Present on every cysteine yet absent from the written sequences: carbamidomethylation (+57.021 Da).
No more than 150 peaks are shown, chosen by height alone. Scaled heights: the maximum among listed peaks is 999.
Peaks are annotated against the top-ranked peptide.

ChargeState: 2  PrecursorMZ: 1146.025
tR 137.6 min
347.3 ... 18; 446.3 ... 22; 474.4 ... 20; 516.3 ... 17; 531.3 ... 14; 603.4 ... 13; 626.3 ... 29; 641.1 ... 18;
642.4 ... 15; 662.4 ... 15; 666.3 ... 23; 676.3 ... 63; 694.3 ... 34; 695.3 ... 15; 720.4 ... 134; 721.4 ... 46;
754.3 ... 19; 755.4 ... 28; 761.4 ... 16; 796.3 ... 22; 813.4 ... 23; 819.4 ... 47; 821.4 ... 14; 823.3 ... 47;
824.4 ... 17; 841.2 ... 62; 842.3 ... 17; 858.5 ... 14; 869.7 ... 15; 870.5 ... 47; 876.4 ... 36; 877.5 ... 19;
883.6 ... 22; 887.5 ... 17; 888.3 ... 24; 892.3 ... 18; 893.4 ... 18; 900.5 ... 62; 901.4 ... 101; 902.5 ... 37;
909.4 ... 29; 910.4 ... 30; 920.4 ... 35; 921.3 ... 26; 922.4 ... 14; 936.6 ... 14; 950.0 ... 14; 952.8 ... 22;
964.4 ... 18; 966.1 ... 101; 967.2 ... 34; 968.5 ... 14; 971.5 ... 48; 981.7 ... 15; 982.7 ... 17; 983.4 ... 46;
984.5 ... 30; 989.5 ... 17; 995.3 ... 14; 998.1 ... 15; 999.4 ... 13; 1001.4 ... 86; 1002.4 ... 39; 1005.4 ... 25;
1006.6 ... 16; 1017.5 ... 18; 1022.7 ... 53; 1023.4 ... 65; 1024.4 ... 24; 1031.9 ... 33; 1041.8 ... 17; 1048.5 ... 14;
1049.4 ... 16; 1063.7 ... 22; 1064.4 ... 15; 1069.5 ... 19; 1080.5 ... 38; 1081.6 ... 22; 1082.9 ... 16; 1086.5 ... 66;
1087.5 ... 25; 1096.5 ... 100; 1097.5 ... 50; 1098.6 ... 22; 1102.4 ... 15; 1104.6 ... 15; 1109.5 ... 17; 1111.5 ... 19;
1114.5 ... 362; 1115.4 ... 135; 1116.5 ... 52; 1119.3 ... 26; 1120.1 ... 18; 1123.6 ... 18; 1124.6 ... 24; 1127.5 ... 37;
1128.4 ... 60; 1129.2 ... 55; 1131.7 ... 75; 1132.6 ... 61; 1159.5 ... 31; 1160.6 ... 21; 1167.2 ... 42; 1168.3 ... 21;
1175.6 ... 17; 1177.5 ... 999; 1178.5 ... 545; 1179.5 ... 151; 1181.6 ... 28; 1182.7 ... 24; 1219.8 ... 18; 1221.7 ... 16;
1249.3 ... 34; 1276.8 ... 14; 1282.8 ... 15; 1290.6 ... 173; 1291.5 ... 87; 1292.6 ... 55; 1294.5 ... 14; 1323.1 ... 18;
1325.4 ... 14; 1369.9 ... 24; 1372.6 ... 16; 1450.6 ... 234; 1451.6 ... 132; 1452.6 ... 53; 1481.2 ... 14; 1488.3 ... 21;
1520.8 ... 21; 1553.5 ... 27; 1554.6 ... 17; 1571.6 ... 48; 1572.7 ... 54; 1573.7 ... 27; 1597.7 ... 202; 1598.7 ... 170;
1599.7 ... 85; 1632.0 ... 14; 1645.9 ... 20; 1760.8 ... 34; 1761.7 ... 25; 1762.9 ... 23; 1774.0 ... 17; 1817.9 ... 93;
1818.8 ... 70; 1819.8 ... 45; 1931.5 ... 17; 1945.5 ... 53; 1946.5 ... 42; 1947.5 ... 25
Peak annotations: 666.3: a6+ | 676.3: b6-H2O+ | 694.3: b6+ | 695.3: b6+ iso1 | 720.4: y6+ | 721.4: y6+ iso1 | 813.4: a7+ | 819.4: y7+ | 823.3: b7-H2O+ | 824.4: b7-H2O+ iso1 | 841.2: b7+ | 842.3: b7+ iso1 | 909.4: y15++ | 920.4: y8+ | 921.3: y8+ iso1 | 966.1: y16++ | 983.4: b8-H2O+ | 984.5: b8-H2O+ iso1 | 1001.4: b8+ | 1002.4: b8+ iso1 | 1080.5: y9+ | 1081.6: y9+ iso1 | 1096.5: b9-H2O+ | 1097.5: b9-H2O+ iso1 | 1114.5: b9+ | 1115.4: b9+ iso1 | 1159.5: y10-H2O+ | 1177.5: y10+ | 1178.5: y10+ iso1 | 1290.6: y11+ | 1291.5: y11+ iso1 | 1450.6: y12+ | 1451.6: y12+ iso1 | 1571.6: b13+ | 1572.7: b13+ iso1 | 1597.7: y13+ | 1598.7: y13+ iso1 | 1760.8: y14+ | 1761.7: y14+ iso1 | 1817.9: y15+ | 1818.8: y15+ iso1
Peptide candidates:
- SCILGYFCLPCTVCNVATR, 0.99
Modified residues: only the fixed ones; Calculated monoisotopic mass: 2290.0367 Da; Matched intensity: 60%; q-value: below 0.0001; Observed mass: 2290.035 Da; Order not fixed by the main ion series: S1-I3, C14-R19

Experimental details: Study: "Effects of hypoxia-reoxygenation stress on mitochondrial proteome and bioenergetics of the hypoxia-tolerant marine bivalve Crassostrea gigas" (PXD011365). Sample origin: Magallana gigas. Conditions of this sample: material: gill mitochondria; extract: phosphoprotein-enriched mitochondrial proteins. Proteolytic enzyme: trypsin. Fragmentation method: CID. Fragment tolerance: 0.5 m/z.